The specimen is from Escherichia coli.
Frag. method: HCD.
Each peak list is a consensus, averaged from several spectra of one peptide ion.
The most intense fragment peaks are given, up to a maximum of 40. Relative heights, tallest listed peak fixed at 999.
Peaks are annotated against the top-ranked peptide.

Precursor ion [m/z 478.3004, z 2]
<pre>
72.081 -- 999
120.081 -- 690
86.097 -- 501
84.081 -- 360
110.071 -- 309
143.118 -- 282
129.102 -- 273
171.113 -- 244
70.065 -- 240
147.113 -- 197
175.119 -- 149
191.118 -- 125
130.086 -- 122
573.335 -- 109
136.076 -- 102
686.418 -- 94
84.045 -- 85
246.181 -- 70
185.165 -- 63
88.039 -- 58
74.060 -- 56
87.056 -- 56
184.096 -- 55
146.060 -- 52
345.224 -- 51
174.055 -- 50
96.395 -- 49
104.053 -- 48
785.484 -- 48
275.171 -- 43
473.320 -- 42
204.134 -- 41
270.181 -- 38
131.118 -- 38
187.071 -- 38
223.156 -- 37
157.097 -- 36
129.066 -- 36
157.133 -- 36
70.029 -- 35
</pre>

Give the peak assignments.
[(175.119, "y1 +R"), (345.224, "y3 +AV"), (573.335, "y4 +K[Succinyl]"), (686.418, "y5 +I"), (785.484, "y6 +V"), (171.113, "b2 +VA"), (270.181, "b3 +V"), (143.118, "a2"), (72.081, "Imm-V"), (86.097, "Imm-L/I")]

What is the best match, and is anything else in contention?
VAVIK[Succinyl]AVR (confidence 99%)

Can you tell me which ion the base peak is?
The ion at m/z 72.081 is Imm-V, corresponding to the immonium ion of valine.

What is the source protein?
Large ribosomal subunit protein bL12 (rplL, P0A7K2), residues 67 to 74.

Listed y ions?
y1, y3, y4, y5 and y6.